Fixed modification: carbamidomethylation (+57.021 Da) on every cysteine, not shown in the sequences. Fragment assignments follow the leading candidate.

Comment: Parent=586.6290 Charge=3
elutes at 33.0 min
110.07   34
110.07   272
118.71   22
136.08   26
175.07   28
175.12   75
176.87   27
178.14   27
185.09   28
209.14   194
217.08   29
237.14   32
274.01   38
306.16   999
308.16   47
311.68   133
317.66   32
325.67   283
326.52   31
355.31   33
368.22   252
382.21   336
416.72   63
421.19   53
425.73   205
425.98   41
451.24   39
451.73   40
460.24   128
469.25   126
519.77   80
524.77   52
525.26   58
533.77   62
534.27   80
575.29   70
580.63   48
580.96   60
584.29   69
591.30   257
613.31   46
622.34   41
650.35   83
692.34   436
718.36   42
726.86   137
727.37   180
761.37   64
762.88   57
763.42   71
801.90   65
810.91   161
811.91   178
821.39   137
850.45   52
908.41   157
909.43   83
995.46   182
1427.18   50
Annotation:
mz,ion
175.12,y1
306.16,y2
421.19,y3
534.27,y4
591.30,y5
692.34,y6
821.39,y7
908.41,y8
995.46,y9
761.37,y13++
810.91,y14++
237.14,b2
650.35,b5
325.67,b5++
763.42,b6
382.21,b6++
850.45,b7
425.73,b7++
469.25,b8++
533.77,b9++
584.29,b10++
726.86,b13++
801.90,y14-H2O++
110.07,b2-H2O++
416.72,b7-H2O++
460.24,b8-H2O++
524.77,b9-H2O++
525.26,b9-NH3++
575.29,b10-H2O++
209.14,a2
622.34,a5
580.63,parent-H2O+++
580.96,parent-NH3+++
175.07,internal SS
217.08,internal SE
110.07,imm(H)
727.37,b13++ 13C
Sequence: HVREQLSSETGLDMR, probability 99%
PTMs: none
Chemical formula: C71H120N24O26S
Monoisotopic mass: 1756.8526 Da
Mass error: +7.1 ppm
Observed mass: 1756.865 Da

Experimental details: Material from Homo sapiens was analysed. Protease used: trypsin. Precursor fragmentation: HCD.